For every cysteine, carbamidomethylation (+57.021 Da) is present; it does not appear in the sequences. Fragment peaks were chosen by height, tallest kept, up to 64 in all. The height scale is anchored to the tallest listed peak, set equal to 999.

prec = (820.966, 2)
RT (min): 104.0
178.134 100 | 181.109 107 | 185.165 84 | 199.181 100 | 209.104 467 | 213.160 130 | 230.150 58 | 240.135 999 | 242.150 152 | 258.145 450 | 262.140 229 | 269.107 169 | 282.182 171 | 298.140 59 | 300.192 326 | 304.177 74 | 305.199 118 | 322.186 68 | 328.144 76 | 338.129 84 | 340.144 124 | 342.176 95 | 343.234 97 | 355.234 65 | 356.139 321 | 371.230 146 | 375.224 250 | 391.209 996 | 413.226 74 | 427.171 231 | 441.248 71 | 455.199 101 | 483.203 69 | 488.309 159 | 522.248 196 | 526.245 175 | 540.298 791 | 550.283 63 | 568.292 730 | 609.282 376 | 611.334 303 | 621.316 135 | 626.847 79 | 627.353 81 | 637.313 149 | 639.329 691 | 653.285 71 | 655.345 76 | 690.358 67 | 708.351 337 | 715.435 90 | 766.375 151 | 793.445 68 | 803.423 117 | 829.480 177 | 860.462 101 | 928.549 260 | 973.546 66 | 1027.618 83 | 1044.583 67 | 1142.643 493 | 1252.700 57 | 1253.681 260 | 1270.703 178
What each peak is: {"262.140": "y_2", "375.224": "y_3", "488.309": "y_4", "715.435": "y_6", "829.480": "y_7", "928.549": "y_8", "1027.618": "y_9", "1142.643": "y_10", "1270.703": "y_11", "258.145": "b_3", "371.230": "b_4", "1252.700": "y_11-H2O", "1253.681": "y_11-NH3", "626.847": "y_11-H2O²⁺", "240.135": "b_3-H2O", "230.150": "a_3", "343.234": "a_4", "342.176": "int(NNL)", "355.234": "int(IIQ)", "441.248": "int(VNNL)", "627.353": "y_11-H2O²⁺ isotope"}
Assignment: GSIIQN[+0.9840]VVNNLIIDK
Estimated confidence: very strong, 99%
Other contenders: none close
Modifications: deamidation on N6
Molecular formula: C72H125N19O24
Calculated monoisotopic mass: 1639.9145 Da
Intensity explained: 33%
Bonds covered: 10 of 14
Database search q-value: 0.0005

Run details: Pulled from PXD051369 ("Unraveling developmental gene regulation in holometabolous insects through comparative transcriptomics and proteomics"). In terms of species, the sample is from Bombyx mori. Sample conditions: material: whole animal; time: egg, freshly laid (white); stage: egg. Digested with trypsin. The peptide ions were fragmented by HCD; the mass spectrometer was Orbitrap Exploris 480.